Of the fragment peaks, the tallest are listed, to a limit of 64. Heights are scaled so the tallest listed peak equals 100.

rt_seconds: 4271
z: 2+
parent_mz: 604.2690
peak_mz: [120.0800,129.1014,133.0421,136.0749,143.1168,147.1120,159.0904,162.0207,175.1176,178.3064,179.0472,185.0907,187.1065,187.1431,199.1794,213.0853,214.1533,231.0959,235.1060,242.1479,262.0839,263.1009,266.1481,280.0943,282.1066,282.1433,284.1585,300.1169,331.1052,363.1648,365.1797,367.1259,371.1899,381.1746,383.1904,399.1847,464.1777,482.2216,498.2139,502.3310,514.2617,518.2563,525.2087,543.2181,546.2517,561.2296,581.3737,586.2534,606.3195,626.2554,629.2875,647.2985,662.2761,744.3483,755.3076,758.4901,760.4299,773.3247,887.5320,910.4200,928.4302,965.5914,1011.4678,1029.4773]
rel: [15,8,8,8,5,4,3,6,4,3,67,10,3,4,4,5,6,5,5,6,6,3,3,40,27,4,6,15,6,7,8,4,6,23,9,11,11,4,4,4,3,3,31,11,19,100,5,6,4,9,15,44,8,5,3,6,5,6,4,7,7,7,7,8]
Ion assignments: {"y1": 179.0472, "y2": 280.0943, "y3": 367.1259, "y4": 464.1777, "y5": 561.2296, "y6": 662.2761, "b2": 213.0853, "b3": 300.1169, "b4": 399.1847, "b5": 546.2517, "b6": 647.2985, "b7": 744.3483, "b9": 928.4302, "b10": 1029.4773, "y2-H2O": 262.0839, "y5-H2O": 543.2181, "b3-H2O": 282.1066, "b4-H2O": 381.1746, "b6-H2O": 629.2875, "b9-H2O": 910.4200, "b10-H2O": 1011.4678, "a2": 185.0907, "a4": 371.1899, "a5": 518.2563, "int(SV)": 187.1065, "int(PSV-H2O)": 266.1481, "int(PPS)": 282.1433, "int(PSV)": 284.1585, "int(TPPS)": 383.1904, "Imm-F": 120.0800, "Imm-C(cam)": 133.0421}
Proposed peptide: DPSVFTPPSTC(cam)
Probability correct: 99%
Modifications: carbamidomethylation on C11
Error: +0.6 ppm
Share of listed intensity explained: 72%
Bonds covered: 9 of 10
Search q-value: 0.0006
Protein match: Mammalian ependymin-related protein 1 (EPDR1, Q9UM22)
Taxon: Homo sapiens
Neutral mass: 1206.523 Da
Order not fixed by the main ion series: D1-P2

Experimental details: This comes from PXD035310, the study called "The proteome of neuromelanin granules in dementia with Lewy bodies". Source species: Homo sapiens. Protease for the digest: trypsin. Instrument: Orbitrap Fusion Lumos; fragmentation: HCD.